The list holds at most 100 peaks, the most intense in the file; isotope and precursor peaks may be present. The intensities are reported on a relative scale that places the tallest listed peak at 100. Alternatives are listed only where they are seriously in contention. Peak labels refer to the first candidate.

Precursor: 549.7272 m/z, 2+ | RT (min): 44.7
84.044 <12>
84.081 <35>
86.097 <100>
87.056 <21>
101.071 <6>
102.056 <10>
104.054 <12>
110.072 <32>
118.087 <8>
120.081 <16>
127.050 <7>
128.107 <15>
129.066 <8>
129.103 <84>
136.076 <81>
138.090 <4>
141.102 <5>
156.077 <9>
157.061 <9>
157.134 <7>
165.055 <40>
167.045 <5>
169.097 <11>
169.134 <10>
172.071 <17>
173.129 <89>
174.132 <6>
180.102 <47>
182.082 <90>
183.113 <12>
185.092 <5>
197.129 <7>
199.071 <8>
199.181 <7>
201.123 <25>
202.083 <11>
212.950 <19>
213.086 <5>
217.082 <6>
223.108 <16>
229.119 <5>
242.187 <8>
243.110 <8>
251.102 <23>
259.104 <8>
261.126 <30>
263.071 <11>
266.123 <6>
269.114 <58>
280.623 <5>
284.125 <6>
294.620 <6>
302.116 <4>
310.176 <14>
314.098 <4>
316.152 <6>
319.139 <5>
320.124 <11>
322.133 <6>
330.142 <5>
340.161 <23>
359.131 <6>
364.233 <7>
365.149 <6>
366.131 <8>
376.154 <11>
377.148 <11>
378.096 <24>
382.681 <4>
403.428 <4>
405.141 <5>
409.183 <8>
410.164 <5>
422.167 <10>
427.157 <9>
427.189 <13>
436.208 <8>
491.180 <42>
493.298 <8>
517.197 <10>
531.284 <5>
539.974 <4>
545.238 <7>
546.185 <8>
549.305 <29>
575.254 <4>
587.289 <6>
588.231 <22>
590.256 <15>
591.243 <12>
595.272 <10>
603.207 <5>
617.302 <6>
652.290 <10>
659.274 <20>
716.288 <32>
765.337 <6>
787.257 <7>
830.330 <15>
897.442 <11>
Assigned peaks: 182.082 [y1], 269.114 [y2], 261.126 [b2], 376.154 [b3], 491.180 [b4], 588.231 [b5], 659.274 [b6], 716.288 [b7], 830.330 [b8], 251.102 [y2-H2O], 365.149 [y3-H2O], 366.131 [y3-NH3], 422.167 [y4-H2O], 590.256 [y6-H2O], 591.243 [y6-NH3], 197.129 [b2-CH4SO], 595.272 [b6-CH4SO], 652.290 [b7-CH4SO], 243.110 [internal AGN], 259.104 [internal GNS], 284.125 [internal DPA], 330.142 [internal AGNS], 340.161 [internal PAGN], 378.096 [internal M(ox)DD], 86.097 [imm L/I], 87.056 [imm N], 104.054 [imm M], 136.076 [imm Y]
First choice: IM(ox)DDPAGNSY 0.99
PTMs: oxidation on M2; Precursor error: +5.7 ppm; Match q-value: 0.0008; From protein: Zinc finger protein ZPR1 (ZPR1, O75312)

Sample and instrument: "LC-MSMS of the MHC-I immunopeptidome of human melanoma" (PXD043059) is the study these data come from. The sample originates from Homo sapiens. Prep note: protease digestion skipped. The instrument was orbitrap.